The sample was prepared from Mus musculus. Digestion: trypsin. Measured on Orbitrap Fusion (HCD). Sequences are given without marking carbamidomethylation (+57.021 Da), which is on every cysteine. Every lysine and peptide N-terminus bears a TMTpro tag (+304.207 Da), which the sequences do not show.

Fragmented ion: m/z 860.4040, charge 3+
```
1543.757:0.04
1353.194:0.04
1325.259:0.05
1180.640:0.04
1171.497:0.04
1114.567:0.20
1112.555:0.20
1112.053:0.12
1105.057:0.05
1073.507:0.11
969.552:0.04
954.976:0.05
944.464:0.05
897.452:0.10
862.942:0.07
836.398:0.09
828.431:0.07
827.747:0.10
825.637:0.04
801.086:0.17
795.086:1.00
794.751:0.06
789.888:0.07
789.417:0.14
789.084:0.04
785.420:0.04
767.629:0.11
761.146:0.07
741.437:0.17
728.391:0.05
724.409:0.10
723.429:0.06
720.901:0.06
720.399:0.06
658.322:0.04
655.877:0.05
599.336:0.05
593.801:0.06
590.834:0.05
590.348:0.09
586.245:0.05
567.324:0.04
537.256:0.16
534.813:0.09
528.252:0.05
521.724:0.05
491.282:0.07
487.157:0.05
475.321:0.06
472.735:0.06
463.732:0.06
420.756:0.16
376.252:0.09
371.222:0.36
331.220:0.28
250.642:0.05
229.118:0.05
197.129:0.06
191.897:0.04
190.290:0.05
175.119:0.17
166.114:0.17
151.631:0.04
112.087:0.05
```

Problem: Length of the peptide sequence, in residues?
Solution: 19 amino acid residues.

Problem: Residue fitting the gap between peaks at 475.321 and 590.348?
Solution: gap=115.027; residue=aspartate (D); residue mass=115.027

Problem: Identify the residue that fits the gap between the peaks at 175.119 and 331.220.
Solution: A residue mass of 156.101, that of arginine (R), matches the observed gap of 156.101.

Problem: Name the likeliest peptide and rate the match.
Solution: AVDS[Phospho]S[Phospho]SEEIEVEVPVVDRR, fairly high, 90% or AVDS[Phospho]SS[Phospho]EEIEVEVPVVDRR, very low, 10%
These differ only in where the modification sits.

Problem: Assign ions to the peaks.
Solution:
  175.12 y1
  331.22 y2
  166.11 y2(2+)
  741.44 y6
  371.22 y6(2+)
  420.76 y7(2+)
  969.55 y8
  534.81 y9(2+)
  599.34 y10(2+)
  655.88 y11(2+)
  720.40 y12(2+)
  828.43 y14(2+)
  376.25 b1
  475.32 b2
  590.35 b3
  723.43 y6-H2O
  724.41 y6-NH3
  1180.64 y10-NH3
  862.94 y15-H3PO4(2+)
  827.75 parent-H3PO4(3+)
  567.32 PVVDR internal
  112.09 imm(R-NH3)
  720.90 y12(2+) 13C

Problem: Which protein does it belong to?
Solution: Soluble lamin-associated protein of 75 kDa (Fam169a, Q5XG69), residues 627 to 645.

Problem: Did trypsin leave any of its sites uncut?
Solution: 1, after R18.